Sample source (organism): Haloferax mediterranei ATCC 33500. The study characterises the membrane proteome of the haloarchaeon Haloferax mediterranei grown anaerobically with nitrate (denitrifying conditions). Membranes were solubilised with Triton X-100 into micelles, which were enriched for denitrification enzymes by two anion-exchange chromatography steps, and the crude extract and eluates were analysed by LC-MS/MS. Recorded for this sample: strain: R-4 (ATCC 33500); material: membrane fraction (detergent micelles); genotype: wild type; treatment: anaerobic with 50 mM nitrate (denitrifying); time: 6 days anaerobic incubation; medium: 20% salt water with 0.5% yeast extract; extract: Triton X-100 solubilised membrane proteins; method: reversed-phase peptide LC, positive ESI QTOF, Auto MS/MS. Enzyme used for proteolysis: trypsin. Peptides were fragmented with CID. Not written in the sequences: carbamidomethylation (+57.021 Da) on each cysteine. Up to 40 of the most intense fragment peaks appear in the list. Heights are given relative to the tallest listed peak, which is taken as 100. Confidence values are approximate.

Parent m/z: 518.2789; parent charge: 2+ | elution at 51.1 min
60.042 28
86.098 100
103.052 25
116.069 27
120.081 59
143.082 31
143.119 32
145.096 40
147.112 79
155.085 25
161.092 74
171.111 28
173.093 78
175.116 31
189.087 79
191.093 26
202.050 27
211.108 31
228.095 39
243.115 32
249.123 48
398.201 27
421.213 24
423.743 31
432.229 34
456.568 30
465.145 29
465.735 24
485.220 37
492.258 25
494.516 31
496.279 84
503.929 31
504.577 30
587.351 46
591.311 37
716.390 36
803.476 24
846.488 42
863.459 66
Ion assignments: 175.12 y1 +R, 587.35 y5, 716.39 y6 +E, 863.46 y7 +F, 432.23 y7 2+, 173.09 b2 +AT, 155.09 b2-H2O, 145.10 a2, 120.08 imm. F
Interpretation: ATFEDVVVR (confidence 99%)
Chemical formula: C46H74N12O15; Share of listed intensity explained: 26%; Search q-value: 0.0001; Measured neutral mass: 1034.543 Da; Order not shown by the fragments: A1-T2, D5-V8